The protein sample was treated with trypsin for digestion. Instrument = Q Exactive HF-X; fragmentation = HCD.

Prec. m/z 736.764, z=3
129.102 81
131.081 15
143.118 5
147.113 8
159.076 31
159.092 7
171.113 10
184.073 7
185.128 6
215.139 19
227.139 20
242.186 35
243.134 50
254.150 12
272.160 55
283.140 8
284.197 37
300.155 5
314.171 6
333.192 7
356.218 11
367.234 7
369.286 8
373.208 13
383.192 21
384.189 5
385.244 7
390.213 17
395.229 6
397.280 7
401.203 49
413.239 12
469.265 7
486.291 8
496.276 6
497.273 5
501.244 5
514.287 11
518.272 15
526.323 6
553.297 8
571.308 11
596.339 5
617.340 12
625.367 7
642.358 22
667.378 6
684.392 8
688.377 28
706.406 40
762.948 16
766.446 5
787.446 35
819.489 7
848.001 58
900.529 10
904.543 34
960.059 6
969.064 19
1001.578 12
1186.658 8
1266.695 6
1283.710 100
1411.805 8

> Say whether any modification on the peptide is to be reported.
No, nothing to report.

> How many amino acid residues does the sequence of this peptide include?
Residues: 21.

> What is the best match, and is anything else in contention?
SALELGIIKPGQTIVAVQGWK 0.99

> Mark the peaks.
1283.710 = y12; 129.102 = y1-H2O; 848.001 = y16++; 272.160 = b3; 243.134 = int(LE); 401.203 = b4; 706.406 = y13++; 284.197 = int(LGI); 242.186 = int(IK); 787.446 = y7; 904.543 = y17++; 159.076 = b2; 688.377 = y6; 642.358 = y12++; 383.192 = b4-H2O; 969.064 = y18++; 215.139 = int(TI); 390.213 = y3; 762.948 = y14++; 131.081 = a2; 518.272 = y4; 373.208 = a4; 617.340 = y5; 254.150 = b3-H2O; 1001.578 = y9; 413.239 = int(LELG); 571.308 = b6; 514.287 = b5; 356.218 = int(LEL); 171.113 = int(LG); 900.529 = y8; 283.140 = int(PGQ); 486.291 = a5; 1411.805 = y13; 147.113 = y1; 553.297 = b6-H2O; 1186.658 = y11; 684.392 = b7; 333.192 = y2; 397.280 = int(LGII); 159.092 = imm W; 819.489 = y15++; 385.244 = int(TIVA); 496.276 = b5-H2O; 960.059 = y18-H2O++; 314.171 = int(ALE); 185.128 = int(AL); 1266.695 = y12-NH3; 501.244 = y4-NH3; 596.339 = int(PGQTIV); 300.155 = int(ELG); 497.273 = int(PGQTI); 384.189 = int(PGQT); 143.118 = int(LG-CO)

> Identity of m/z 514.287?
m/z 514.287 is labelled b5, which refers to the first 5 residues (SALEL), charge 1+.

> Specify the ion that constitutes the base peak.
The peak at m/z 1283.710 belongs to y12, i.e. the last 12 residues (PGQTIVAVQGWK), charge 1+.